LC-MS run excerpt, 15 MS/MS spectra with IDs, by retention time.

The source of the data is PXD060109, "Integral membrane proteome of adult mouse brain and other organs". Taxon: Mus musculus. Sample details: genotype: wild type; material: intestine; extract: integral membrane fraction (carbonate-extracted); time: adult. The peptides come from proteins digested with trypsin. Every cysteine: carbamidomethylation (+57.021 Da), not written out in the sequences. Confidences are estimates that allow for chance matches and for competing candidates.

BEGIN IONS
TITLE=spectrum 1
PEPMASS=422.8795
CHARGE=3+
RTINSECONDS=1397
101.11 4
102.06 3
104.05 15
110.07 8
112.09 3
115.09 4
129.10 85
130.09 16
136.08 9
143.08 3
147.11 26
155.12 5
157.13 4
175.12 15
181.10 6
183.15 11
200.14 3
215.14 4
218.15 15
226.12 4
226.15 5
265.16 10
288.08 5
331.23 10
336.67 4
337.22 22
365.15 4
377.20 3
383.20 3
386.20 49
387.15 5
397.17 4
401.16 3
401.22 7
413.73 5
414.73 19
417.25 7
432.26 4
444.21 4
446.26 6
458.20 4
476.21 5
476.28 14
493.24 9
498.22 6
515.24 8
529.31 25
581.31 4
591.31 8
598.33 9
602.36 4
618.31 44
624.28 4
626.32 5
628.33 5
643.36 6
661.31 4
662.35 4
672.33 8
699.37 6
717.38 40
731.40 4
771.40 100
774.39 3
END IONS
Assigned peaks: y1 at 147.11, y3 at 432.26, y4 at 529.31, y4++ at 265.16, y5 at 643.36, y6 at 774.39, b4 at 493.24, b5 at 624.28, y1-H2O at 129.10, y1-NH3 at 130.09, y5-NH3 at 626.32, b2-NH3 at 226.12, b4-NH3 at 476.21, a1 at 101.11, immonium E at 102.06, immonium M at 104.05, immonium R-NH3 at 112.09, immonium Y at 136.08
Proposed peptide: KNSYMNPERK (0.99)
Molecular formula: C53H87N17O17S
Measured neutral mass: 1265.617 Da
Residues the ladder does not order: K1-Y4, E8-R9
Likely interfering peptide: KVGDDIAK, charge 2, m/z 423.24; its peaks: y2 at 218.15, y3 at 331.23, y4 at 446.26, b5 at 515.24, y6 at 618.31, b6 at 628.33, b7 at 699.37, y7 at 717.38

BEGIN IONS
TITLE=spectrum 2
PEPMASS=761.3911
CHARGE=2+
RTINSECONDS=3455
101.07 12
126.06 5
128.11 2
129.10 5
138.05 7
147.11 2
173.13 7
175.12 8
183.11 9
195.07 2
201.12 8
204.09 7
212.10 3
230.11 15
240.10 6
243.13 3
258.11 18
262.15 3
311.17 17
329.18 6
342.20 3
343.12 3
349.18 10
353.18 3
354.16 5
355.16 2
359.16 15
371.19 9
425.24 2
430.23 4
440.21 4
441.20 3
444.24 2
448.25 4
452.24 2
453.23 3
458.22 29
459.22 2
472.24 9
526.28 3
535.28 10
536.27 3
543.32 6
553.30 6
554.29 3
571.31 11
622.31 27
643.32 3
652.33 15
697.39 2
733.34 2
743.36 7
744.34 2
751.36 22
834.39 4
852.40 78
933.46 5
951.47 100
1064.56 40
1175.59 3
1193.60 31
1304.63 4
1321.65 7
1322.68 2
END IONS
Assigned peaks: y1 at 175.12, y3 at 349.18, y4 at 448.25, y5 at 535.28, y6 at 622.31, y7 at 751.36, y8 at 852.40, y9 at 951.47, y10 at 1064.56, y11 at 1193.60, y12 at 1321.65, b2 at 201.12, b3 at 329.18, b4 at 458.22, b5 at 571.31, y7-H2O at 733.34, y8-H2O at 834.39, y9-H2O at 933.46, y11-H2O at 1175.59, y12-NH3 at 1304.63, y12-H2O++ at 652.33, b2-H2O at 183.11, b3-H2O at 311.17, b4-H2O at 440.21, b4-NH3 at 441.20, b5-H2O at 553.30, b5-NH3 at 554.29, a2 at 173.13, a4 at 430.23, a5 at 543.32, int(TQ) at 230.11, int(QE-H2O) at 240.10, int(EI) at 243.13, int(QE) at 258.11, int(EIV) at 342.20, int(TQE) at 359.16, int(QEI) at 371.19, int(TQEI) at 472.24, immonium Q at 101.07
Proposed peptide: VTQEIVTESSVSSR (0.99)
Molecular formula: C62H108N18O26
Measured neutral mass: 1520.768 Da
Residues the ladder does not order: V1-T2

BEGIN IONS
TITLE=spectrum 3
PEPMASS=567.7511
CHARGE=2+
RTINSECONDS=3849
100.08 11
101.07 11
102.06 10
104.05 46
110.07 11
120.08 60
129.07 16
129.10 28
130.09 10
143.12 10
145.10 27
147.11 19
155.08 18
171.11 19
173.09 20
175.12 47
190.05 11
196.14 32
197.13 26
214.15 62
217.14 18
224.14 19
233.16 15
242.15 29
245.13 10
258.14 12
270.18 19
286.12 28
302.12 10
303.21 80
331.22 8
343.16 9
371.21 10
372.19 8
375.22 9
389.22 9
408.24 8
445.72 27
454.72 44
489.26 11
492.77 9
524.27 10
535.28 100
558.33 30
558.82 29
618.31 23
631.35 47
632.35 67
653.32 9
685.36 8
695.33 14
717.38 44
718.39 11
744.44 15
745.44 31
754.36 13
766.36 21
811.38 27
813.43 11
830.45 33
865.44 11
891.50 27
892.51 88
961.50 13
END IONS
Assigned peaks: y1 at 147.11, y4 at 524.27, y5 at 653.32, y6 at 754.36, y7 at 811.38, y8++ at 454.72, y1-H2O at 129.10, y1-NH3 at 130.09, y2-H2O at 258.14, y8-H2O++ at 445.72, immonium Q at 101.07, immonium E at 102.06, immonium F at 120.08
Proposed peptide: (pyro)-QDPGTEFTEK (0.90)
Molecular formula: C49H71N11O20
Measured neutral mass: 1133.488 Da
Residues the ladder does not order: Q1-D2, F7-E9

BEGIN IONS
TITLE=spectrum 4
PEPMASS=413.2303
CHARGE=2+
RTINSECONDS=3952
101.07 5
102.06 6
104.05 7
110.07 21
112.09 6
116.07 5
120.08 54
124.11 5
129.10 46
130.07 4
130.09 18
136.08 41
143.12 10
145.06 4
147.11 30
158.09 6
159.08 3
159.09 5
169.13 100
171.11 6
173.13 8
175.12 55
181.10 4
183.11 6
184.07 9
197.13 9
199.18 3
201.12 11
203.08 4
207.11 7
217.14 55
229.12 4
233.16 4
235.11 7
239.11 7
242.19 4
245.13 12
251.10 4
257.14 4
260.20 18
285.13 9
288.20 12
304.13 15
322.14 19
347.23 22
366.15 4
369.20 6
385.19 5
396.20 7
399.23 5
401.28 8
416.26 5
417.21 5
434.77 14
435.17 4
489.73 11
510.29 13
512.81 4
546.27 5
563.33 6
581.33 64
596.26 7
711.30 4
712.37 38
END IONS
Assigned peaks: y1 at 147.11, y2 at 260.20, y3 at 347.23, y4 at 510.29, y5 at 581.33, y6 at 712.37, b2 at 245.13, y1-H2O at 129.10, y1-NH3 at 130.09, y2-H2O at 242.19, a2 at 217.14, int(AYS-H2O) at 304.13, int(AYS) at 322.14, int(MAY) at 366.15, immonium M at 104.05, immonium Y at 136.08
Proposed peptide: LMAYSLK (0.99)
Molecular formula: C38H64N8O10S
Measured neutral mass: 824.446 Da
Residues the ladder does not order: none

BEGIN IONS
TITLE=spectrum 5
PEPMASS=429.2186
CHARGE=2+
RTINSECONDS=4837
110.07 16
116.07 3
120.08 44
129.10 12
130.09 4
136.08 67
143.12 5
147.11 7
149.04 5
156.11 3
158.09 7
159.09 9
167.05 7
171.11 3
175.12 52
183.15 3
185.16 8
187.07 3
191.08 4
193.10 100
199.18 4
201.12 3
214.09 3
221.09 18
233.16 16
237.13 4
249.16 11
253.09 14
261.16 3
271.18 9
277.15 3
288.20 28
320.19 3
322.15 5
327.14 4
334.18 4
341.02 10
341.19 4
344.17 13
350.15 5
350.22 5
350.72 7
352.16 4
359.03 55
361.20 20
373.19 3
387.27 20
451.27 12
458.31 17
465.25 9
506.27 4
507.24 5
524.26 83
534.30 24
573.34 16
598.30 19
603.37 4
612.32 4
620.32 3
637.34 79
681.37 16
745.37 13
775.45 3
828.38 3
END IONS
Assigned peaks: y1 at 175.12, y2 at 322.15, b3 at 352.16, b4 at 465.25, y1-NH3 at 158.09, immonium H at 110.07
Proposed peptide: DVHIAM(ox)R (0.90)
Molecular formula: C35H60N12O11S
Measured neutral mass: 856.423 Da
Residues the ladder does not order: D1-H3
Likely interfering peptide: LVHDFTDAVIR, charge 3, m/z 429.24; its peaks: y2 at 288.20, b3 at 350.22, y3 at 387.27, y4 at 458.31, y5 at 573.34, b5 at 612.32, b7 at 828.38

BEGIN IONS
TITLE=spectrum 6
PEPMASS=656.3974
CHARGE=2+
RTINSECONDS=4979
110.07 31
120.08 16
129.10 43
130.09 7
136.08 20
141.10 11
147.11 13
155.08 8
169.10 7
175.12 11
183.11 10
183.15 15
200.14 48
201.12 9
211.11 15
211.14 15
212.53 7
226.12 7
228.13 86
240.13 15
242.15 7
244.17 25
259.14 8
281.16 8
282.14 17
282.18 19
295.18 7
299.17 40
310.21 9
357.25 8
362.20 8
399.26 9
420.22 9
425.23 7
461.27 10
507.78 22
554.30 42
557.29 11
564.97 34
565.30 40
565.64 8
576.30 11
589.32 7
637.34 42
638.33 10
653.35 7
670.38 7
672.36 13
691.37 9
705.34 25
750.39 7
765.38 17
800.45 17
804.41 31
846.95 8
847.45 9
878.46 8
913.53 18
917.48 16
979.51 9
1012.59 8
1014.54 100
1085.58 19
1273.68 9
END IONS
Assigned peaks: y1 at 147.11, y2 at 244.17, y3 at 357.25, y6 at 672.36, y7 at 800.45, y8 at 913.53, y9 at 1012.59, b2 at 201.12, b4 at 399.26, y1-H2O at 129.10, y1-NH3 at 130.09, b2-H2O at 183.11, b3-H2O at 282.18
Proposed peptide: LSVVLKAEDLPK (0.90)
Molecular formula: C60H106N14O18
Measured neutral mass: 1310.780 Da
Residues the ladder does not order: L1-S2, A7-D9
Likely interfering peptide: NLAPLVEDVQSK, charge 2, m/z 656.86; its peaks: b2 at 228.13, b3 at 299.17, y3 at 362.20, y4 at 461.27, y5 at 576.30, y6 at 705.34, y7 at 804.41, y8 at 917.48, y9 at 1014.54, y10 at 1085.58

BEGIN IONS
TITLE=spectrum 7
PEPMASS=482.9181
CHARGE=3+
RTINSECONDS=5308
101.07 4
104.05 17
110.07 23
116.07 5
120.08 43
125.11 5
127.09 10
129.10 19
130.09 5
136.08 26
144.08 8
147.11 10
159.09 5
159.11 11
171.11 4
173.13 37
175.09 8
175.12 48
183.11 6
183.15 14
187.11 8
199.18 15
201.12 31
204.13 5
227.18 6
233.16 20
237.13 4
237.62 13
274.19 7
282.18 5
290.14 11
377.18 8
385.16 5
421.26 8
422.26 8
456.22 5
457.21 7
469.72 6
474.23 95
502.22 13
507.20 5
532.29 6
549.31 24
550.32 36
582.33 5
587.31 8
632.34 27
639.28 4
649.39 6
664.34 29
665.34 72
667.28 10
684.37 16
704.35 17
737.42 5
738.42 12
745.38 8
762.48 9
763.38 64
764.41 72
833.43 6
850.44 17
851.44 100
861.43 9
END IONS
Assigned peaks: y1 at 175.12, y2 at 290.14, y3 at 377.18, y4 at 474.23, y4++ at 237.62, y5 at 587.31, y6 at 684.37, b5 at 632.34, b6 at 763.38, y4-H2O at 456.22, y4-NH3 at 457.21, b2-H2O++ at 120.08, immonium Q at 101.07, immonium M at 104.05
Proposed peptide: KQFIDMPLPSDR (0.99)
Molecular formula: C64H103N17O19S
Measured neutral mass: 1445.732 Da
Residues the ladder does not order: K1-D5
Likely interfering peptide: LSVDQFVR, charge 2, m/z 482.27; its peaks: b2 at 201.12, y2 at 274.19, y3 at 421.26, y4 at 549.31, y5 at 664.34, y7 at 850.44

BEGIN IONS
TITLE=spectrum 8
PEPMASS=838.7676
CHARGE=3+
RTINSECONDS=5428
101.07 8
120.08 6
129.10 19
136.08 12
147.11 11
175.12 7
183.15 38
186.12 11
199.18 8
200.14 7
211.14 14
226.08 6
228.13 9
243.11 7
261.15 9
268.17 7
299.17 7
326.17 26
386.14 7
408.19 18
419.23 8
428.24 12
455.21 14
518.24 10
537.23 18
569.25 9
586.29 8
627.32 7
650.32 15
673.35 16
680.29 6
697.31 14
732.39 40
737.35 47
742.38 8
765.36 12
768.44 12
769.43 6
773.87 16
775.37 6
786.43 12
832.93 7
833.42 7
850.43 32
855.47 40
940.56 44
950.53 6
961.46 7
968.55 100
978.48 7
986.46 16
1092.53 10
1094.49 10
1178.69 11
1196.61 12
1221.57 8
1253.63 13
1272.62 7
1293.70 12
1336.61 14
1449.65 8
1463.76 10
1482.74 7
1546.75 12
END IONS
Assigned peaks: y1 at 147.11, y2 at 261.15, y3 at 408.19, y4 at 537.23, y5 at 650.32, y6 at 737.35, y7 at 850.43, y8 at 978.48, y9 at 1092.53, y10 at 1221.57, y11 at 1336.61, y13 at 1546.75, y13++ at 773.87, b6 at 768.44, b7 at 855.47, b7++ at 428.24, b8 at 968.55, b10 at 1178.69, b11 at 1293.70, b14++ at 832.93, y1-H2O at 129.10, y6-CH4SO at 673.35, y7-CH4SO at 786.43, y8-NH3 at 961.46, y13-CH4SO at 1482.74, y13-NH3++ at 765.36, b7-H2O++ at 419.23, b8-H2O at 950.53, a2 at 199.18, a8 at 940.56, int(LP-CO) at 183.15, int(LP) at 211.14, int(NQ) at 243.11, int(PID) at 326.17, int(PIDE) at 455.21, int(PIDEN) at 569.25, int(PIDENQ) at 697.31, immonium Q at 101.07
Proposed peptide: LIRQEQSLPIDENQLSLEM(ox)NK (0.99)
Molecular formula: C106H180N30O38S
Measured neutral mass: 2513.281 Da
Residues the ladder does not order: L1-Q6, P9-I10

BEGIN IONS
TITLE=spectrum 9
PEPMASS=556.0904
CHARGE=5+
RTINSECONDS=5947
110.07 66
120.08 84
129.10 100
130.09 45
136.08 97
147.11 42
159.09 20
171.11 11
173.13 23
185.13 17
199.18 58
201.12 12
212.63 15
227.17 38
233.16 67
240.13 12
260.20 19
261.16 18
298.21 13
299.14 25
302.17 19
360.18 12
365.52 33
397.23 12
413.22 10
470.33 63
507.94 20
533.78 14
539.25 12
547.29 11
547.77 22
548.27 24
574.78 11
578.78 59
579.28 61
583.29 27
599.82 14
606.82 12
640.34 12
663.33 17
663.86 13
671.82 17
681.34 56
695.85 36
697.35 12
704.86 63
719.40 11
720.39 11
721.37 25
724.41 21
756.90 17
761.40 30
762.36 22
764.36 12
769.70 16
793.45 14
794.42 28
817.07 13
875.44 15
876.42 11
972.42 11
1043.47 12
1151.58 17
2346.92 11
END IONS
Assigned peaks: y1 at 147.11, y2 at 260.20, y4 at 470.33, y7 at 793.45, y7++ at 397.23, y10++ at 599.82, y12++ at 721.37, y13++ at 756.90, b10++ at 547.77, b10+++ at 365.52, b11++ at 583.29, b21+++ at 769.70, y1-H2O at 129.10, y1-NH3 at 130.09, b10-NH3++ at 539.25, b11-NH3++ at 574.78, immonium H at 110.07, immonium Y at 136.08, immonium W at 159.09, b10++ isotope at 548.27
Proposed peptide: KTVAYHEAGHAVAGWYLEHADPLLK (0.90)
Molecular formula: C129H190N34O35
Measured neutral mass: 2775.416 Da
Residues the ladder does not order: K1-H10, G14-W15, Y16-E18, H19-D21, P22-L23

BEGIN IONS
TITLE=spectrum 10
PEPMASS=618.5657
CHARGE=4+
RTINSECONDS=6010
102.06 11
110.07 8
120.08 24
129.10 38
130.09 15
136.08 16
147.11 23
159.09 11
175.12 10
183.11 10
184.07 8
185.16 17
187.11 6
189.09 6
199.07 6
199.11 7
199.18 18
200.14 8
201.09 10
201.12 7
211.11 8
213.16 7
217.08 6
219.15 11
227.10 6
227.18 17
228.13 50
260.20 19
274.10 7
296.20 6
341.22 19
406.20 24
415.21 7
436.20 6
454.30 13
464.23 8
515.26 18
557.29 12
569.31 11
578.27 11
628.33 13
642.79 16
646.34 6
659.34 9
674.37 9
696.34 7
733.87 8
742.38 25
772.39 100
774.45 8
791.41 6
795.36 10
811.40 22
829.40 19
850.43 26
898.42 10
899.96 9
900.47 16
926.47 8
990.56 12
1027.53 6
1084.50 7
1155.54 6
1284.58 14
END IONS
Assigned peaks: y1 at 147.11, y2 at 260.20, y11++ at 659.34, y13++ at 772.39, y13+++ at 515.26, b5 at 557.29, b6 at 628.33, b8 at 829.40, b8++ at 415.21, y1-H2O at 129.10, y1-NH3 at 130.09, b2-NH3 at 227.10, b8-H2O at 811.40, b8-H2O++ at 406.20, immonium E at 102.06, immonium W at 159.09
Proposed peptide: KDAELANSVPEGDRETLWAELK (0.90)
Molecular formula: C107H171N29O38
Measured neutral mass: 2470.234 Da
Residues the ladder does not order: K1-L5, N7-S8, P10-E11, G12-E20

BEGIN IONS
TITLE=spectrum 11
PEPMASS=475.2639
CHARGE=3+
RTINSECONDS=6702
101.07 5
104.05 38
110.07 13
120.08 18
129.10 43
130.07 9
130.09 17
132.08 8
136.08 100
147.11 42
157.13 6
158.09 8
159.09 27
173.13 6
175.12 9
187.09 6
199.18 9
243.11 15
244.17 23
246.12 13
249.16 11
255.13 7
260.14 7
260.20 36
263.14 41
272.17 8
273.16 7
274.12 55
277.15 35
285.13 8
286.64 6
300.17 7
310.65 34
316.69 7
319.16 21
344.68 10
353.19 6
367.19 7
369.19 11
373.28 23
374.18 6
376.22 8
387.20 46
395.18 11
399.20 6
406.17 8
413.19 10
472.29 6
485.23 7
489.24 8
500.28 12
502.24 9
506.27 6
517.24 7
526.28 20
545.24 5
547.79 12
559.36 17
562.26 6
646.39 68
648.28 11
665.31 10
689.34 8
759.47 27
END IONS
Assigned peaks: y1 at 147.11, y2 at 260.20, y3 at 373.28, y4 at 559.36, y5 at 646.39, y6 at 759.47, b2 at 260.14, b3 at 374.18, b4 at 502.24, b5 at 665.31, y1-H2O at 129.10, y1-NH3 at 130.09, b4-NH3++ at 243.11, b5-NH3 at 648.28, int(SW-CO) at 246.12, int(YL-CO) at 249.16, int(WL-CO) at 272.17, int(SW) at 274.12, int(YL) at 277.15, int(WL) at 300.17, int(LSW-H2O) at 369.19, int(LSW) at 387.20, int(NQY) at 406.17, int(LSWL) at 500.28, immonium Q at 101.07, immonium M at 104.05, immonium Y at 136.08, immonium W at 159.09
Proposed peptide: MKNQYLSWLIK (0.99)
Molecular formula: C67H106N16O16S
Measured neutral mass: 1422.770 Da
Residues the ladder does not order: M1-K2

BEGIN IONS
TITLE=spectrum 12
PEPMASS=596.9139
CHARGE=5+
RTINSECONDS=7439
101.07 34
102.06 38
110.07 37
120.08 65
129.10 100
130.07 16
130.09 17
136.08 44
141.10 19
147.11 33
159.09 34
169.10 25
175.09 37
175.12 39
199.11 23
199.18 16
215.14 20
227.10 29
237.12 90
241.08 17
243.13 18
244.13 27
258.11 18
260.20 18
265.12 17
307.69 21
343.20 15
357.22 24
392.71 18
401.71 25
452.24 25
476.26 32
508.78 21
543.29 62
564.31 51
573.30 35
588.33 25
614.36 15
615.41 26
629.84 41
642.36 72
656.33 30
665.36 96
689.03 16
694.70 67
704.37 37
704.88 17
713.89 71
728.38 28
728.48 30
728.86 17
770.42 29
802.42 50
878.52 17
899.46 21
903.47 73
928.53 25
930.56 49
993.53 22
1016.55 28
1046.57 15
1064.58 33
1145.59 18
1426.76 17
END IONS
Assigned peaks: y1 at 175.12, y5 at 665.36, y6 at 802.42, y6++ at 401.71, y7 at 903.47, y7++ at 452.24, y8 at 1016.55, y8++ at 508.78, y9 at 1145.59, y9++ at 573.30, y10++ at 629.84, y12 at 1426.76, y12++ at 713.89, y12+++ at 476.26, y18+++ at 694.70, b2 at 244.13, b3 at 357.22, b4 at 543.29, b5 at 642.36, b6 at 770.42, b7 at 899.46, y6-H2O++ at 392.71, y12-H2O++ at 704.88, b2-NH3 at 227.10, a5 at 614.36, int(PA-CO) at 141.10, int(PA) at 169.10, int(IT) at 215.14, int(LE) at 243.13, int(QE) at 258.11, int(KDV) at 343.20, immonium Q at 101.07, immonium E at 102.06, immonium H at 110.07, immonium F at 120.08, immonium W at 159.09
Proposed peptide: KDIWVQEPESKDVPALEITHTFLER (0.99)
Molecular formula: C135H210N34O42
Measured neutral mass: 2979.533 Da
Residues the ladder does not order: K1-D2, P8-V13, P14-A15, T21-E24

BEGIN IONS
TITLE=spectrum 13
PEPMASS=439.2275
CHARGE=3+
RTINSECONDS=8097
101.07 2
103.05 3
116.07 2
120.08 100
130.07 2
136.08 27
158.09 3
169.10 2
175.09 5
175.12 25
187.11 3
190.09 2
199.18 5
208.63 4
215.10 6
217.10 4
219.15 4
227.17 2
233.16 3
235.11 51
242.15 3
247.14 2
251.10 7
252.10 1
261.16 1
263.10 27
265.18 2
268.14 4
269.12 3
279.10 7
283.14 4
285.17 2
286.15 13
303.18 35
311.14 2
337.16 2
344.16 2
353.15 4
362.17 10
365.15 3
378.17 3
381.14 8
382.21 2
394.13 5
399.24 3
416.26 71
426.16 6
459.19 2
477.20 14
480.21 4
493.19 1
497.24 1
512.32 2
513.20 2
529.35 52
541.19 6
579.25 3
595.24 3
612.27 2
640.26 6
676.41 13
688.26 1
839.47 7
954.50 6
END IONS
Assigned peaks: y1 at 175.12, y2 at 303.18, y3 at 416.26, y3++ at 208.63, y4 at 529.35, y4++ at 265.18, y5 at 676.41, y6 at 839.47, y7 at 954.50, b2 at 263.10, b3 at 362.17, b4 at 477.20, b5 at 640.26, y1-NH3 at 158.09, y2-H2O at 285.17, y2-NH3 at 286.15, y3-NH3 at 399.24, y4-NH3 at 512.32, b3-H2O at 344.16, b4-H2O at 459.19, a2 at 235.11, a5 at 612.27, int(VD-CO) at 187.11, int(LI-CO) at 199.18, int(VD) at 215.10, int(FV-CO) at 219.15, int(LI) at 227.17, int(FL-CO) at 233.16, int(IQ) at 242.15, int(FV) at 247.14, int(DY-CO) at 251.10, int(FL) at 261.16, int(DY) at 279.10, int(YF-CO) at 283.14, int(YF) at 311.14, int(VDY) at 378.17, int(DYF) at 426.16, immonium Q at 101.07, immonium F at 120.08, immonium Y at 136.08
Proposed peptide: DFVDYFLIQR (0.99)
Molecular formula: C63H90N14O17
Measured neutral mass: 1314.661 Da
Residues the ladder does not order: D1-F2

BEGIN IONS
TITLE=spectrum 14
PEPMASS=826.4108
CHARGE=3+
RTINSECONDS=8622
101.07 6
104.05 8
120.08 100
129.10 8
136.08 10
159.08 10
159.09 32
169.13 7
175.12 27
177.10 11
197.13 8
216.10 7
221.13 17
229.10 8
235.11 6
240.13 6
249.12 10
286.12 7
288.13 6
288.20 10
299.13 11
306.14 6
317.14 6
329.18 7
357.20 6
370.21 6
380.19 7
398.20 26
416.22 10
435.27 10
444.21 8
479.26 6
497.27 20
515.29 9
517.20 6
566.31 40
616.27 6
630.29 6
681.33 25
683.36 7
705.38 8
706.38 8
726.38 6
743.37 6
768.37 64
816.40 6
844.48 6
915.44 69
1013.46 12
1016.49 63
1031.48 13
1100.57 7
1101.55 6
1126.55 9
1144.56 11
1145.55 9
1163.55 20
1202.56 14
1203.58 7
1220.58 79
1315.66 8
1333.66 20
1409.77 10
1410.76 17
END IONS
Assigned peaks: y1 at 175.12, y2 at 288.20, y3 at 435.27, y4 at 566.31, y5 at 681.33, y6 at 768.37, y7 at 915.44, y8 at 1016.49, y9 at 1163.55, y10 at 1220.58, y11 at 1333.66, b2 at 159.08, b3 at 216.10, b4 at 317.14, b5 at 416.22, b6 at 515.29, b10 at 1031.48, b11 at 1144.56, y9-H2O at 1145.55, y10-H2O at 1202.56, y11-H2O at 1315.66, b4-H2O at 299.13, b5-H2O at 398.20, b6-H2O at 497.27, b7-H2O at 683.36, b10-H2O at 1013.46, b11-H2O at 1126.55, int(FT-CO) at 221.13, int(FS) at 235.11, int(FT) at 249.12, int(GFT-H2O) at 288.13, int(GFT) at 306.14, int(SQL) at 329.18, int(DSQL) at 444.21, int(WDSQ) at 517.20, immonium Q at 101.07, immonium M at 104.05, immonium F at 120.08, immonium W at 159.09
Proposed peptide: GTGTVVWDSQLLGFTFSDMFIR (0.99)
Molecular formula: C114H169N27O33S
Measured neutral mass: 2476.211 Da
Residues the ladder does not order: G1-T2, W7-Q10

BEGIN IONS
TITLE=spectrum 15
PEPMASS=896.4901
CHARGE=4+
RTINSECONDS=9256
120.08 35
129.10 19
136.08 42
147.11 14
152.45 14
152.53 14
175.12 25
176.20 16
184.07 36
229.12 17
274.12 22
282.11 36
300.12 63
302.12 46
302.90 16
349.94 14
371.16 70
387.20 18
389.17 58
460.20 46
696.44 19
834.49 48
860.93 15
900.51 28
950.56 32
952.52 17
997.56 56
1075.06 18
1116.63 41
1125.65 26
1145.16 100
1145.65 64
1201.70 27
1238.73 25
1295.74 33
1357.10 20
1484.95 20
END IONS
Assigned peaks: y1 at 175.12, y7 at 834.49, y8 at 997.56, y9 at 1125.65, y10 at 1238.73, y20++ at 1145.16, y21++ at 1201.70, y23++ at 1295.74, b4 at 389.17, b5 at 460.20, b3-H2O at 300.12, b4-H2O at 371.16, int(CL) at 274.12, int(CLL) at 387.20, immonium F at 120.08, immonium Y at 136.08
Proposed peptide: (ac)-SSTAAFCLLSTLGGYLVTSFLLLKYPALLHQR (0.90)
Molecular formula: C167H264N40O45S
Measured neutral mass: 3581.931 Da
Residues the ladder does not order: S1-A4, F6-L9, S10-T11, G13-L22, P26-Q31